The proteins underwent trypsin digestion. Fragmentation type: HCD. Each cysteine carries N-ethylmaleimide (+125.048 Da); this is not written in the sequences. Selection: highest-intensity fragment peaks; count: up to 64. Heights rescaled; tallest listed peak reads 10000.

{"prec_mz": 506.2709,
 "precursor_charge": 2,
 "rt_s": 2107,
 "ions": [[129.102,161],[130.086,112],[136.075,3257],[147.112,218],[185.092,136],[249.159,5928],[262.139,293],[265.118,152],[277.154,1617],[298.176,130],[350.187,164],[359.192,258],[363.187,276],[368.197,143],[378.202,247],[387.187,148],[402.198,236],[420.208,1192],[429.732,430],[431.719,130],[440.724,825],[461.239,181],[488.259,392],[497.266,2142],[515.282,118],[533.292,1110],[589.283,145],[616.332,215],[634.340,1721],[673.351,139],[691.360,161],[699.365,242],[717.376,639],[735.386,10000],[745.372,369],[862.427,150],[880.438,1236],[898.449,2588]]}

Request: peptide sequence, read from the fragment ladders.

The 2+ precursor ion, m/z 506.2709, has neutral mass 1010.527 Da.

y series | from C-terminus | start H2O + H+ (19.018):
y1 147.112: +128.094 = K
y2 262.139: +115.027 = D
y3 363.187: +101.048 = T
y4 420.208: +57.021 = G
y5 533.292: +113.084 = L/I
y6 634.340: +101.048 = T
y7 735.386: +101.046 = T
y8 898.449: +163.063 = Y
MH+ - last y ion: 113.09 = L/I

We read the b series from the N-terminus, starting from a proton (1.007):
b2 277.154: +276.147 = tentatively L/I + Y, order unknown
b3 378.202: +101.048 = T

Match = LYTTLGTDK, mass (calc.) = 1010.528 Da. The steps do not tell L from I, so the letters chosen there are not shown by the ladders.

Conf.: 99%
Fragment assignments:
| m/z | ion |
|---|---|
| 735.386 | y7 |
| 249.159 | a2 |
| 136.075 | immonium Y |
| 898.449 | y8 |
| 497.266 | p-H2O++ |
| 634.340 | y6 |
| 277.154 | b2 |
| 880.438 | y8-H2O |
| 420.208 | y4 |
| 533.292 | y5 |
| 440.724 | y8-H2O++ |
| 717.376 | y7-H2O |
| 262.139 | y2 |
| 363.187 | y3 |
| 359.192 | y7-H2O++ |
| 378.202 | b3 |
| 402.198 | y4-H2O |
| 147.112 | y1 |
| 616.332 | y6-H2O |
| 461.239 | b4-H2O |
| 129.102 | y1-H2O |
| 265.118 | int YT |
| 387.187 | int LGTD |
| 368.197 | y7++ |
| 515.282 | y5-H2O |
| 130.086 | y1-NH3 |